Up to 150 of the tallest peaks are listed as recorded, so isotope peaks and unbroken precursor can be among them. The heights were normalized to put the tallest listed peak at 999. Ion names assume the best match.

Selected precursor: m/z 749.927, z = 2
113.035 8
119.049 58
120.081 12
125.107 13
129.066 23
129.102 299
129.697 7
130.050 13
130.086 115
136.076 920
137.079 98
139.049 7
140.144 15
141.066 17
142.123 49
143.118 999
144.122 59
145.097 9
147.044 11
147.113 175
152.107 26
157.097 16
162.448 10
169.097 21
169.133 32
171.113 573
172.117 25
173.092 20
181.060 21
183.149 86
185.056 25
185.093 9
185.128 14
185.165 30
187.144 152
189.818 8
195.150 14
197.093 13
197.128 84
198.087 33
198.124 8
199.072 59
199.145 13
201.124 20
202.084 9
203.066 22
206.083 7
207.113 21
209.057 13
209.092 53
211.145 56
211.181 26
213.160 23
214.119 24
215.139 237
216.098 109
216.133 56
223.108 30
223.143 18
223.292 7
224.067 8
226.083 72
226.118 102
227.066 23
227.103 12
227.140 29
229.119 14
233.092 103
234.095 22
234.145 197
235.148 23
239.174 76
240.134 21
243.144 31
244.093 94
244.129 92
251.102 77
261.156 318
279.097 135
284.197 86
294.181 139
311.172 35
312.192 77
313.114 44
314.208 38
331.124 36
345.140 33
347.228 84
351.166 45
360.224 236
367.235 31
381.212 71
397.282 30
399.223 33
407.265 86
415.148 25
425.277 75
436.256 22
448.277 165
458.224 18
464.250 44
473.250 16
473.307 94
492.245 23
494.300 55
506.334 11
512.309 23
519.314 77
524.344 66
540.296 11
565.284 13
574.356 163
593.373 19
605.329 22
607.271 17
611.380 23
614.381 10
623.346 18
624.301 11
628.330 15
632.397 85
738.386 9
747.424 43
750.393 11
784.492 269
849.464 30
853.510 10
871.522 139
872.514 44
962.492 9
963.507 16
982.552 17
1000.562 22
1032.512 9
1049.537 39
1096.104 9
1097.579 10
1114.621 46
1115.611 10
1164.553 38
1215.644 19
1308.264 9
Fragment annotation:
- y1 +K, 147.113
- y2 +N, 261.156
- y3 +V, 360.224
- y4 +I, 473.307
- y5 +T, 574.356
- y7 +PI, 784.492
- y8 +S, 871.522
- y9 +E, 1000.562
- b2 +AV, 171.113
- b3 +L, 284.197
- b6 +TNE, 628.330
- y1-H2O, 129.102
- y1-NH3, 130.086
- y2-H2O, 243.144
- y2-NH3, 244.129
- y8-H2O, 853.510
- y9-H2O, 982.552
- y10-NH3, 1097.579
- b4-H2O, 367.235
- a2, 143.118
- int. PIT-H2O, 294.181
- int. PIT, 312.192
- int. NES-H2O, 313.114
- int. VLT, 314.208
- int. NES, 331.124
- int. TNE, 345.140
- int. SPIT, 399.223
- int. PITI, 425.277
- int. LTNE, 458.224
- int. PITIV, 524.344
- a2 iso1, 144.122
- b2 iso1, 172.117
Peptide: AVLTNESPITIVNK
Match confidence: 0.99
Could also be: none in contention
PTMs: none
Calculated monoisotopic mass: 1497.8403 Da
Cleavages seen: 10 of 13
Looks chimeric with: GIYDSNTDLATLSK (2+), giving y2 234.145, y3 347.228, y4 448.277, y5 519.314, y6 632.397, y7 747.424

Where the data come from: Species: Priestia megaterium NBRC 15308 = ATCC 14581. Sample conditions: strain: NBRC 15308 (ATCC 14581). Protease used: trypsin. The measurements were made on Q Exactive.